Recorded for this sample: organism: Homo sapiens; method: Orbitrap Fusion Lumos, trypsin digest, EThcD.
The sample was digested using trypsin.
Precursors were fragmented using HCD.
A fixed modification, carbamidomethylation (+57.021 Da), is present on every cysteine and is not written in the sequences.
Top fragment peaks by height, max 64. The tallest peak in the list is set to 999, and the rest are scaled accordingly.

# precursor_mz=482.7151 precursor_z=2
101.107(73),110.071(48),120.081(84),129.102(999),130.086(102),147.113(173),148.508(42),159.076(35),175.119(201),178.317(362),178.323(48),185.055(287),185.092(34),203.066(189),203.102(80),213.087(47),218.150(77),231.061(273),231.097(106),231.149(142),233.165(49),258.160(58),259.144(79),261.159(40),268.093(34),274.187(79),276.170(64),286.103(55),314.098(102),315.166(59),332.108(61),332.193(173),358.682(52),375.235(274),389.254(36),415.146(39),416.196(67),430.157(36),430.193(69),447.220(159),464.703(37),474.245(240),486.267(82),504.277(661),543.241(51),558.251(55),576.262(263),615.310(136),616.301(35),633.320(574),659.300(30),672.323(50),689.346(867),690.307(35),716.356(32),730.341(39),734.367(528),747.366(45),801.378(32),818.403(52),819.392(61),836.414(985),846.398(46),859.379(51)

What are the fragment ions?
504.277 (y4), 633.320 (y5), 734.367 (y6), 375.235 (y3), 231.061 (b2), 175.119 (y1), 203.066 (a2), 615.310 (y5-H2O), 314.098 (b3-H2O), 486.267 (y4-H2O), 274.187 (y2), 416.196 (y7-H2O^2), 332.108 (b3), 358.682 (y6-H2O^2), 716.356 (y6-H2O)

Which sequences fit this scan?
DDTEETVR
Reliability: 99%
Probable second peptide in the scan: KFLEDNAK/2 at m/z 482.76, with 147.113 (y1), 218.150 (y2), 276.170 (b2), 332.193 (y3), 389.254 (b3), 447.220 (y4), 576.262 (y5), 689.346 (y6), 747.366 (b6), 818.403 (b7), 836.414 (y7)